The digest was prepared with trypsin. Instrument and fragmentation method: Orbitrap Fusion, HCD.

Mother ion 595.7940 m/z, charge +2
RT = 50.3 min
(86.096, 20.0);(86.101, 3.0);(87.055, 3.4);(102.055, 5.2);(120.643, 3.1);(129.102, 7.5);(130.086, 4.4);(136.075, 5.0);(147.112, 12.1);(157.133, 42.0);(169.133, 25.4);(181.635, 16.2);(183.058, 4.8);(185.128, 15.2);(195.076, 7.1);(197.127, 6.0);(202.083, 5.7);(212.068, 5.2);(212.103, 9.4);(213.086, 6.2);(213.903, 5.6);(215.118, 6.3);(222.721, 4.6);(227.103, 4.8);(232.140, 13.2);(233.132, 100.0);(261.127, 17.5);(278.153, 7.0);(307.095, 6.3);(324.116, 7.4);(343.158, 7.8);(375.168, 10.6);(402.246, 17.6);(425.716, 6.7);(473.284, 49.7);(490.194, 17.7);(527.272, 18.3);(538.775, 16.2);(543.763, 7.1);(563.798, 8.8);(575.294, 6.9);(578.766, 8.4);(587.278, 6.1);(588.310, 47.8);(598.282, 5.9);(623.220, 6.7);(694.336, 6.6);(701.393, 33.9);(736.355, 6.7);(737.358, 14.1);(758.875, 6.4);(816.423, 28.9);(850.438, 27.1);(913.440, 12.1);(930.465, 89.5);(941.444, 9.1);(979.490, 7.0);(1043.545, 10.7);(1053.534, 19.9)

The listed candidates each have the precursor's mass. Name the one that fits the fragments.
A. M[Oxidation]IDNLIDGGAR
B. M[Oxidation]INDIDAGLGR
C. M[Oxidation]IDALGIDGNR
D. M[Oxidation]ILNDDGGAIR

B = M[Oxidation]INDIDAGLGR.

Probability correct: 0.99
Fragment assignments: 232.140 is y2, 402.246 is y4, 473.284 is y5, 588.310 is y6, 701.393 is y7, 816.423 is y8, 930.465 is y9, 1043.545 is y10, 261.127 is b2, 375.168 is b3, 490.194 is b4, 913.440 is y9-NH3, 197.127 is b2-CH4SO, 941.444 is b9-H2O, 233.132 is a2, 563.798 is parent-CH4SO++, 587.278 is parent-NH3++, 343.158 is internal-IND, 86.096 is imm. L/I, 87.055 is imm. N